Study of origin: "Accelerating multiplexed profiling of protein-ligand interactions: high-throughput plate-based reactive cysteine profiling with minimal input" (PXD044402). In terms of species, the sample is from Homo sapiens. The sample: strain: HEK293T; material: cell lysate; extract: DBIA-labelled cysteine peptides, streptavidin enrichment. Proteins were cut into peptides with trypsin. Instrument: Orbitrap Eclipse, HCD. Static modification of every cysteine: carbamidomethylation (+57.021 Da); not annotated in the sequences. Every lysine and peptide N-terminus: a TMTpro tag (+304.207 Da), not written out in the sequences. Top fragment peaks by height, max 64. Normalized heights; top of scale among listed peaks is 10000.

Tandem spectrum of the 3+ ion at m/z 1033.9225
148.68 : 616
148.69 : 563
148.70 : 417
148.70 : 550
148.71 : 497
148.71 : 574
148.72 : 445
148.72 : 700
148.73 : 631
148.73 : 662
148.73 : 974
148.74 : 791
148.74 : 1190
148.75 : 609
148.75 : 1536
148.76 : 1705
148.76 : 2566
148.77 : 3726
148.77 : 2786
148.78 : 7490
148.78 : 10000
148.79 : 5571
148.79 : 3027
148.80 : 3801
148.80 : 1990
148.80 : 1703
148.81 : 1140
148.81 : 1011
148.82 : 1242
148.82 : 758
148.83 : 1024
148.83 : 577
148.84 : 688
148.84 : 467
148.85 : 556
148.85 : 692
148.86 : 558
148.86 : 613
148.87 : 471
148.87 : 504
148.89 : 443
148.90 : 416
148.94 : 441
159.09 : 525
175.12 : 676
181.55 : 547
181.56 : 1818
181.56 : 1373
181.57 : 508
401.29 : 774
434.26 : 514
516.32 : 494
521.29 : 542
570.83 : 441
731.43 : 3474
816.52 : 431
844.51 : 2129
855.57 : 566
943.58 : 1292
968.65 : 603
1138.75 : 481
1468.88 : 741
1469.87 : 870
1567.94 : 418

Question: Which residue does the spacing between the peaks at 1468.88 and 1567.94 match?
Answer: The interval measures 99.06 and matches valine (V), residue mass 99.07.

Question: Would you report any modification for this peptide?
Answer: No, nothing to report.

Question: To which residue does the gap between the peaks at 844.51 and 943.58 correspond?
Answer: The separation is 99.07, consistent with valine (V) at residue mass 99.07.

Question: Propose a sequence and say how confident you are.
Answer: ESPLIVNTMGWVSDQGLLLLIDLIR (confidence 99%)

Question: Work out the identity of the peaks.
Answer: {"159.09": "imm(W)", "175.12": "y1+", "401.29": "y3+", "434.26": "b1+", "516.32": "y4+", "521.29": "b2+", "731.43": "b4+", "816.52": "a5+", "844.51": "b5+", "855.57": "y7+", "943.58": "b6+", "968.65": "y8+", "1138.75": "y10+", "1468.88": "y13+", "1469.87": "y13+ isotope", "1567.94": "y14+"}

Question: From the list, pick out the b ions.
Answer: b1, b2, b4, b5 and b6.

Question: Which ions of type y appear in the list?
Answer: y1, y3, y4, y7, y8, y10, y13 and y14.

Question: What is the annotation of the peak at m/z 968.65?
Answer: m/z 968.65, ion y8+, the last 8 residues (LLLIDLIR), charge 1+.

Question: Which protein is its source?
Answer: Polynucleotide 5'-hydroxyl-kinase NOL9 (NOL9, Q5SY16), residues 400 to 424.